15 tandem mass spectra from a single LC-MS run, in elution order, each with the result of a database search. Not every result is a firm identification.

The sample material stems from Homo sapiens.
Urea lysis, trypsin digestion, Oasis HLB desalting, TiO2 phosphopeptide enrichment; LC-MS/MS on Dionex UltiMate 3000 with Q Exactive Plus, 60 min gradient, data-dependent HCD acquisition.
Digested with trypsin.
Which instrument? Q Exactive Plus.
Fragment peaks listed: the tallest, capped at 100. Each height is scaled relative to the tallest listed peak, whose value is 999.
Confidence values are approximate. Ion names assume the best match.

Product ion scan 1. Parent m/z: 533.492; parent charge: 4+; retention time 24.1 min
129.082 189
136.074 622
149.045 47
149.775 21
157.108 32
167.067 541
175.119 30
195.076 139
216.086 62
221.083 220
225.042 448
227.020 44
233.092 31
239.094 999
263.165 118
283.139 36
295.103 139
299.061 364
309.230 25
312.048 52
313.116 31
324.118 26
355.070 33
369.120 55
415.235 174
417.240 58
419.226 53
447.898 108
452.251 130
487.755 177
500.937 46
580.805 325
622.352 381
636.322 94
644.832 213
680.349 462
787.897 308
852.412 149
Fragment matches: immonium Y 136.074, y1-18 157.108, y1 175.119, b2-98 233.092, y7(2+) 419.226, y8(2+) 487.755, y10(2+) 580.805, y11-17(2+) 636.322, y11(2+) 644.832, y12(2+) 680.349, y14(2+) 787.897, y15(2+) 852.412
Rank 1: YS[+79.9663]PESQAQSVHHQRPGSR (probable) / Y[+79.9663]SPESQAQSVHHQRPGSR (unlikely)
Localization is not certain.
Chemical formula: C85H132N31O32P | Bond coverage: 8 of 17 | Taxon: Homo sapiens | Precursor neutral mass: 2129.939 Da

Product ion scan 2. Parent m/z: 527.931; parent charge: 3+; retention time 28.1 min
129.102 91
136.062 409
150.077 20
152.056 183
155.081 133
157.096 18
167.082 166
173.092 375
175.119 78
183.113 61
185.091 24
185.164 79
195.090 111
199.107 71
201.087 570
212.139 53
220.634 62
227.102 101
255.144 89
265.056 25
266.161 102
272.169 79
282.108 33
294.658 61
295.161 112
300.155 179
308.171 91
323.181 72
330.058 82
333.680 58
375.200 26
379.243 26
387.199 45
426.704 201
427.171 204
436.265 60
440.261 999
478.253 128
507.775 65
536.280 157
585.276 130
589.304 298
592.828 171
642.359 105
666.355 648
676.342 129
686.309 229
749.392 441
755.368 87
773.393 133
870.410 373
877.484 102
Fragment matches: a2 173.092, y1 175.119, internal PE-28 199.107, b2 201.087, y4(2+) 220.634, internal PE 227.102, y2-17 255.144, internal HK 266.161, y2 272.169, b6-18(2+) 295.161, b3 300.155, internal LGH 308.171, internal GHK 323.181, y6(2+) 333.680, y7-98(2+) 375.200, internal LGHK 436.265, y4 440.261, y9-98(2+) 507.775, y10(2+) 585.276, b6-18 589.304, y11-98(2+) 592.828, y12-98(2+) 642.359, y6 666.355, y7-98 749.392, y8-98 877.484
Rank 1: AEVLGHKT[+79.9663]PEPAPR (confident)
Chemical formula: C66H109N20O23P | Bond coverage: 7 of 13 | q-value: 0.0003 | Taxon: Homo sapiens | Precursor neutral mass: 1580.771 Da

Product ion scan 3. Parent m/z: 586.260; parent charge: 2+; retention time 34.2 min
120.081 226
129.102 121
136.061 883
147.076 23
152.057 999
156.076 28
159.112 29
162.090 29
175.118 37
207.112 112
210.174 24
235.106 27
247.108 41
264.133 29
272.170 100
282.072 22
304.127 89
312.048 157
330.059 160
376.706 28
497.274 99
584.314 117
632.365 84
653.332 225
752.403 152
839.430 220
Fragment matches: immonium F 120.081, y1 175.118, a2 207.112, b2 235.106, y2 272.170, b3-18 304.127, y7-98(2+) 376.706, y4 497.274, y5 584.314, y6-98 653.332, y7-98 752.403, y8-98 839.430
Rank 1: FSSVS[+79.9663]SPQPR (probable)
Chemical formula: C47H75N14O19P | Bond coverage: 5 of 9 | Taxon: Homo sapiens | Precursor neutral mass: 1170.505 Da

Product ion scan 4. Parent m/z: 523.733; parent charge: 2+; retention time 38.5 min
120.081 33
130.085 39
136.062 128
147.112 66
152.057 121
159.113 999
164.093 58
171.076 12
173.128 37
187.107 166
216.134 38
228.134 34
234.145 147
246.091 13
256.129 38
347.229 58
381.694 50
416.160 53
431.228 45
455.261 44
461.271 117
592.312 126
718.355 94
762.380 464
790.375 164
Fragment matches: y1-17 130.085, y1 147.112, a2 159.113, b2 187.107, y2-18 216.134, internal NL 228.134, y2 234.145, internal MN 246.091, b3-98 256.129, y3 347.229, y7-98(2+) 381.694, y8-98(2+) 431.228, y4 461.271, y5 592.312, y7-98 762.380
Rank 1: SVS[+79.9663]TMNLSK (probable) / SVST[+79.9663]MNLSK (unlikely)
Localization is not certain.
Chemical formula: C39H72N11O18PS | Bond coverage: 6 of 8 | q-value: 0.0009 | Taxon: Homo sapiens | Precursor neutral mass: 1045.451 Da

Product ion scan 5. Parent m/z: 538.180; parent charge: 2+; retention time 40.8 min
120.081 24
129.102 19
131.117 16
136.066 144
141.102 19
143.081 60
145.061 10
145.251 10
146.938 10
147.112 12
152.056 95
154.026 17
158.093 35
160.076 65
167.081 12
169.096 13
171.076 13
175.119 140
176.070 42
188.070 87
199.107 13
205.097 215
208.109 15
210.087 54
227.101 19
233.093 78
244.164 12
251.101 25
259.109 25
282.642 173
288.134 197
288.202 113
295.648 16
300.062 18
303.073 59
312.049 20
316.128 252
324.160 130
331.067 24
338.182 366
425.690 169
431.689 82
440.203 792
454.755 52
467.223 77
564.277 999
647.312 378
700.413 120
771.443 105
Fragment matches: y1-17 158.093, y1 175.119, internal PE-28 199.107, internal PE 227.101, b2-98 233.093, y4(2+) 282.642, a2 303.073, y5-98(2+) 324.160, b2 331.067, y2 338.182, y3 467.223, y4 564.277, y5-98 647.312
Rank 1: S[+79.9663]YT[+79.9663]PEYR (confident)
Chemical formula: C41H60N10O20P2 | Bond coverage: 5 of 6 | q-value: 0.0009 | Taxon: Homo sapiens | Precursor neutral mass: 1074.345 Da

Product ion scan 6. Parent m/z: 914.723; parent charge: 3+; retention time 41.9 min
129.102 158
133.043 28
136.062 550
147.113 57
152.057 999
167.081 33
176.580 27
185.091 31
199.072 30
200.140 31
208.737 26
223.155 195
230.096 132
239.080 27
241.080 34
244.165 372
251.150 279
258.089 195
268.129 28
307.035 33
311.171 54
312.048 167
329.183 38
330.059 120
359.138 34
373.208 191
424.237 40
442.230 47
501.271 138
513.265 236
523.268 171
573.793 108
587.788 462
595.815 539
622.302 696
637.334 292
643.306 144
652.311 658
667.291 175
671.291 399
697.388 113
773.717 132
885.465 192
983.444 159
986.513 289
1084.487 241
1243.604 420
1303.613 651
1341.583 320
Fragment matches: y1-18 129.102, immonium C(cam) 133.043, y1 147.113, a2 223.155, internal PC[+57.0215]-28 230.096, b2 251.150, internal PC[+57.0215] 258.089, internal PC[+57.0215]T 359.138, y3 373.208, b7(2+) 424.237, y4-98 442.230, y5-98 513.265, b9-98(2+) 523.268, b10-98(2+) 587.788, y12-98(2+) 622.302, b5 637.334, b11-98(2+) 652.311, y12(2+) 671.291, y7-98 697.388, y9-98 885.465, y9 983.444, y10-98 986.513, y10 1084.487, y12-98 1243.604, b11-98 1303.613, y12 1341.583
Rank 1: HIKEEPLS[+79.9663]EEEPC[+57.0215]TSTAIAS[+79.9663]PEK (confident)
Chemical formula: C109H178N28O48P2S | Bond coverage: 8 of 22 | Taxon: Homo sapiens | Precursor neutral mass: 2741.147 Da

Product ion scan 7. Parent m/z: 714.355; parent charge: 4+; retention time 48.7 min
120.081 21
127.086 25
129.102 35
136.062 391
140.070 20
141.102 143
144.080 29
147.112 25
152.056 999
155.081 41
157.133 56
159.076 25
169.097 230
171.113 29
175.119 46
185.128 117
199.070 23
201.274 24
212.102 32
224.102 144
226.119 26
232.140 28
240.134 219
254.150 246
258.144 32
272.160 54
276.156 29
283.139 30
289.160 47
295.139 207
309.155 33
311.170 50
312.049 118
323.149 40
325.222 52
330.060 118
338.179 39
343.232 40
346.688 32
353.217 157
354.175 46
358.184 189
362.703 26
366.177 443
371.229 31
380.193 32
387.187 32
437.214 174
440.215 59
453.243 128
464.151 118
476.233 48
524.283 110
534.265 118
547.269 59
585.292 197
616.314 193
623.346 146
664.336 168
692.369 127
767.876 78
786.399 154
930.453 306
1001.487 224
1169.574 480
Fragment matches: y1-18 129.102, y1 147.112, a2 157.133, b2 185.128, internal PAG 226.119, internal AAP 240.134, b3-18 254.150, y2-18 258.144, b3 272.160, y2 276.156, internal PAGG 283.139, internal AAPA 311.170, a4 343.232, b4-18 353.217, internal PAGGA 354.175, y7(2+) 358.184, b4 371.229, y3-18 387.187, y9(2+) 437.214, internal PAAAE 440.215, internal PAGGAV 453.243, internal PGS[+79.9663]AA 464.151, y4 476.233, y5 547.269, y13(2+) 585.292, y18-98(2+) 767.876, y8 786.399, y10 930.453, y11 1001.487, y13 1169.574
Rank 1: LASVPAGGAVAVSAAPGS[+79.9663]AAPAAGSAPAAAEEK (likely) / LASVPAGGAVAVS[+79.9663]AAPGSAAPAAGSAPAAAEEK (unlikely)
Localization is not certain.
Taxon: Homo sapiens | Precursor neutral mass: 2853.391 Da

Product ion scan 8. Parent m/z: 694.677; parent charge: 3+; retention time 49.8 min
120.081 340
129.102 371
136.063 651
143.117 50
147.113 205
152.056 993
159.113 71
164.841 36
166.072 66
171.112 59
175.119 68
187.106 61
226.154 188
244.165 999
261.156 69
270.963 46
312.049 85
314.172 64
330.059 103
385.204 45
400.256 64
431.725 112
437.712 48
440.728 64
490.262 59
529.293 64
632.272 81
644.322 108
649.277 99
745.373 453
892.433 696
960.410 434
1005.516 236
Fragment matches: immonium F 120.081, y1-18 129.102, internal VA-28 143.117, y1 147.113, internal SV-28 159.113, internal VA 171.112, internal SV 187.106, y2-18 226.154, y2 244.165, internal LF 261.156, y4 400.256, y8-18(2+) 437.712, b10-98(2+) 440.728, b11-98(2+) 490.262, y5 529.293, b6-18 632.272, y6 644.322, y7 745.373, y8 892.433, b10-18 960.410, y9 1005.516
Rank 1: KVAS[+79.9663]PSPSGSVLFTDEGVPK (possible) / KVASPS[+79.9663]PSGSVLFTDEGVPK (possible) / KVASPSPS[+79.9663]GSVLFTDEGVPK (unlikely)
Localization is not certain.
Taxon: Homo sapiens | Precursor neutral mass: 2081.009 Da

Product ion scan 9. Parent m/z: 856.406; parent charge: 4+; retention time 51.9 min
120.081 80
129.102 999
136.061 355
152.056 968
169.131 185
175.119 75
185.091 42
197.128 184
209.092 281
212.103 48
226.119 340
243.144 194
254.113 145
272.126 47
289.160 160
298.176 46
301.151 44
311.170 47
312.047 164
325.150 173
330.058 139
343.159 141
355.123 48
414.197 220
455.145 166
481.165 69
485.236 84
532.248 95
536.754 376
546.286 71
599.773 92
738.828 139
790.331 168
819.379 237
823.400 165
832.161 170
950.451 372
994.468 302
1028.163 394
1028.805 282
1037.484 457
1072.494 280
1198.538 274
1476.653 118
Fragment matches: immonium F 120.081, y1 175.119, b2-17 226.119, b2 243.144, internal SSP-18 254.113, internal SSP 272.126, y2 289.160, internal PVT 298.176, internal NPV 311.170, y4 532.248, y9(2+) 536.754, y11-98(2+) 599.773, y13-98(2+) 738.828, y6 790.331, y17-98(2+) 950.451, y19-98(2+) 1037.484, y9 1072.494, y11-98 1198.538, y13-98 1476.653
Rank 1: KNPVTSSTSVLHSSPLNVFMGS[+79.9663]PGKEENENR (probable)
Chemical formula: C141H229N42O53PS | Bond coverage: 6 of 30 | Taxon: Homo sapiens | Precursor neutral mass: 3421.595 Da

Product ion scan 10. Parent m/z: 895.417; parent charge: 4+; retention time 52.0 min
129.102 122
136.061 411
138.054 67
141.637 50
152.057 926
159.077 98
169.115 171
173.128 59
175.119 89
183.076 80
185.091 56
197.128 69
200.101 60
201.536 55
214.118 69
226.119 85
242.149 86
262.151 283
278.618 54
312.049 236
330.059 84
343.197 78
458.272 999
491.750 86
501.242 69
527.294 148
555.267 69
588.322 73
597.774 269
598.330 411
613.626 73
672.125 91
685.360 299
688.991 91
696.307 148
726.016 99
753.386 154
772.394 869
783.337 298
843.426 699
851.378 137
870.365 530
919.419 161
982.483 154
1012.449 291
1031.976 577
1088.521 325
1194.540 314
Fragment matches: internal AS 159.077, y1 175.119, internal PS 185.091, internal PV 197.128, internal QA 200.101, internal AAA 214.118, internal PAG 226.119, internal LQ 242.149, y2 262.151, internal TLQ 343.197, y4 458.272, y5-98 527.294, b11(2+) 597.774, y6-98 598.330, y7-98 685.360, y6 696.307, b16-98(2+) 753.386, y8-98 772.394, y7 783.337, y9-98 843.426, y8 870.365, b18(2+) 919.419, y10 1012.449, y21(2+) 1031.976, b11 1194.540
Rank 1: INKTS[+79.9663]PVTASDPAGPSYAAATLQASSAASSAS[+79.9663]PVSR (likely) / INKT[+79.9663]SPVTASDPAGPSYAAATLQASSAASSAS[+79.9663]PVSR (unlikely) / INKTSPVT[+79.9663]ASDPAGPSYAAATLQASSAASSAS[+79.9663]PVSR (unlikely) / INKTSPVTAS[+79.9663]DPAGPSYAAATLQASSAASSAS[+79.9663]PVSR (unlikely)
Localization is not certain.
Taxon: Homo sapiens | Precursor neutral mass: 3577.639 Da

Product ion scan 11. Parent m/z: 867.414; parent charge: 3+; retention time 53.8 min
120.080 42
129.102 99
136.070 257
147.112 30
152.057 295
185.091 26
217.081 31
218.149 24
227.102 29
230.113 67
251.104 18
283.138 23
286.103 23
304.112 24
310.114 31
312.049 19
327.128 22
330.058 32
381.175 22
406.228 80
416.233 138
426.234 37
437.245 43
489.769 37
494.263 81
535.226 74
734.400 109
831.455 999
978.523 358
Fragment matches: immonium F 120.080, y1-18 129.102, y1 147.112, internal PS 185.091, internal DT 217.081, y2 218.149, internal PE 227.102, internal TQ 230.113, internal YS 251.104, internal PQG 283.138, internal SDT-18 286.103, internal SDT 304.112, b2 310.114, internal GPPE 381.175, y4 406.228, y8(2+) 416.233, internal PSLQ 426.234, b4-98 437.245, y9(2+) 489.769, b4 535.226, y7 734.400, y8 831.455, y9 978.523
Rank 1: KT[+79.9663]PQGPPEIYSDTQFPSLQSTAK (probable)
Chemical formula: C112H175N28O41P | Bond coverage: 8 of 22 | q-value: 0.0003 | Taxon: Homo sapiens | Precursor neutral mass: 2599.220 Da

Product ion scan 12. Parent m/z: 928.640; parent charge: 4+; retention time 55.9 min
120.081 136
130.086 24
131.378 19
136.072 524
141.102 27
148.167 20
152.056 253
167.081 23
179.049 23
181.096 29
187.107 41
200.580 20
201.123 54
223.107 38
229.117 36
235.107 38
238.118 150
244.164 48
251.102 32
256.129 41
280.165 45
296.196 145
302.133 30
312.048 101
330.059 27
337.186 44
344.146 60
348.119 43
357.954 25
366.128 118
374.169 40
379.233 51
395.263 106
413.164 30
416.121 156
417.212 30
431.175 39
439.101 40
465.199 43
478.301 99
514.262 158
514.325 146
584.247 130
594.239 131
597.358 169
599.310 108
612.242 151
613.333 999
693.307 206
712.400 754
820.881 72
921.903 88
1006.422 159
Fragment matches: immonium F 120.081, y1-17 130.086, a2 223.107, b2 251.102, b3-18 348.119, b3 366.128, b4 465.199, b5 594.239, b6 693.307, y18-98(2+) 1006.422
Rank 1: YSDVEVPASVTGYSFAS[+79.9663]DGDSGTC[+57.0215]S[+79.9663]PLRHSFQK (unlikely) / YSDVEVPASVTGYSFASDGDSGTC[+57.0215]S[+79.9663]PLRHS[+79.9663]FQK (unlikely) / YSDVEVPASVTGYSFAS[+79.9663]DGDSGTC[+57.0215]SPLRHS[+79.9663]FQK (unlikely)
Localization is not certain.
Precursor neutral mass: 3710.531 Da

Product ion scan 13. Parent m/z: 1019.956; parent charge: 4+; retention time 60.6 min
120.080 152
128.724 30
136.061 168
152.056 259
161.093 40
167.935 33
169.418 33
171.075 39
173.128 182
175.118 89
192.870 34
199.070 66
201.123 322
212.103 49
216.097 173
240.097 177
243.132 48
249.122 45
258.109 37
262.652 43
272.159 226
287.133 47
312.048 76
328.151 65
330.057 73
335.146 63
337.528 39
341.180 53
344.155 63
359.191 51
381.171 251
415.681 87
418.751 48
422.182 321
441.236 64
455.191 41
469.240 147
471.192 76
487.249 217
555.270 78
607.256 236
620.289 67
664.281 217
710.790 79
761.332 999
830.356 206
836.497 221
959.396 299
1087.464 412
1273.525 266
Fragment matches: immonium F 120.080, a2 173.128, y1 175.118, b2 201.123, internal PGG 212.103, internal SQ 216.097, internal EQ-18 240.097, internal EL 243.132, internal TF 249.122, internal EQ 258.109, b3 272.159, internal ASQ 287.133, internal PTE 328.151, y2 335.146, b4-18 341.180, internal QSQ 344.155, b4 359.191, y7(2+) 381.171, y8-98(2+) 415.681, y3 422.182, b5-18 469.240, b5 487.249, y5 607.256, y6 664.281, y14-98(2+) 710.790, y7 761.332, y8-98 830.356, y9-98 959.396, y11-98 1087.464, y13-98 1273.525
Rank 1: SLASQPTELNSEVLEQSQQSTSLTFGEGAES[+79.9663]PGGQSC[+57.0215]R (probable)
Chemical formula: C163H263N48O70PS | Bond coverage: 10 of 37 | Taxon: Homo sapiens | Precursor neutral mass: 4075.795 Da

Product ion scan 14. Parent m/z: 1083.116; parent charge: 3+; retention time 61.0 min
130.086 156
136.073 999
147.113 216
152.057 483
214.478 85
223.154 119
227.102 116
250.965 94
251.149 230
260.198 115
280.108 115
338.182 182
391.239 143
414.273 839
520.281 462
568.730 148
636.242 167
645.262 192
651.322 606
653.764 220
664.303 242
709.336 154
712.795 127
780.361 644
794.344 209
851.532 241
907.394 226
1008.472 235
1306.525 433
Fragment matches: y1-17 130.086, immonium Y 136.073, y1 147.113, a2 223.154, b2 251.149, y2 260.198, b3 338.182, y3 391.239, y4 520.281, b10(2+) 568.730, y5 651.322, b12-18(2+) 653.764, b6 664.303, y6 780.361, b8 907.394, y8 1008.472, b12-18 1306.525
Rank 1: HLSPNDNENDTSYVIES[+79.9663]DEDLEMEMLK (unlikely) / HLSPNDNENDTS[+79.9663]YVIESDEDLEMEMLK (unlikely) / HLSPNDNENDT[+79.9663]SYVIESDEDLEMEMLK (unlikely)
Localization is not certain.
Taxon: Homo sapiens | Precursor neutral mass: 3246.326 Da

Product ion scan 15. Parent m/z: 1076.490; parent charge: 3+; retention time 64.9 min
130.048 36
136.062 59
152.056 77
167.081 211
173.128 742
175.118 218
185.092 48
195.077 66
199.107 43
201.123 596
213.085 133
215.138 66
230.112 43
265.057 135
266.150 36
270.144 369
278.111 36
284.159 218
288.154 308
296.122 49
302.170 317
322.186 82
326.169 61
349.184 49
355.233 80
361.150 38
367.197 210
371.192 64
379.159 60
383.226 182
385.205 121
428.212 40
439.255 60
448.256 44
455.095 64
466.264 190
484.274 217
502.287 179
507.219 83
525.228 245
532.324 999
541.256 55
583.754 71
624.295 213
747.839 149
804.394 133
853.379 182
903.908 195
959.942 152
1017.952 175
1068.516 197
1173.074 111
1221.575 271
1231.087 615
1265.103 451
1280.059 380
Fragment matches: a2 173.128, y1 175.118, internal PD-28 185.092, internal TP 199.107, b2 201.123, internal PD 213.085, internal LT 215.138, internal TQ 230.112, internal PS[+79.9663] 265.057, b3-18 270.144, internal SLT-18 284.159, b3 288.154, internal SLT 302.170, y2 322.186, internal PDL 326.169, b4-18 383.226, internal PTTQ 428.212, b5-18 484.274, b5 502.287, y4 532.324, y9(2+) 583.754, y14-98(2+) 804.394, y14(2+) 853.379, y15(2+) 903.908, y17(2+) 1017.952, y9-98 1068.516
Rank 1: TVSLTPS[+79.9663]PTTQVETPDLVDHDNTS[+79.9663]PLFR (possible) / TVSLTPS[+79.9663]PTTQVETPDLVDHDNT[+79.9663]SPLFR (unlikely) / TVSLTPSPT[+79.9663]TQVETPDLVDHDNTS[+79.9663]PLFR (unlikely) / TVSLTPSPTT[+79.9663]QVETPDLVDHDNTS[+79.9663]PLFR (unlikely)
Localization is not certain.
Precursor neutral mass: 3226.448 Da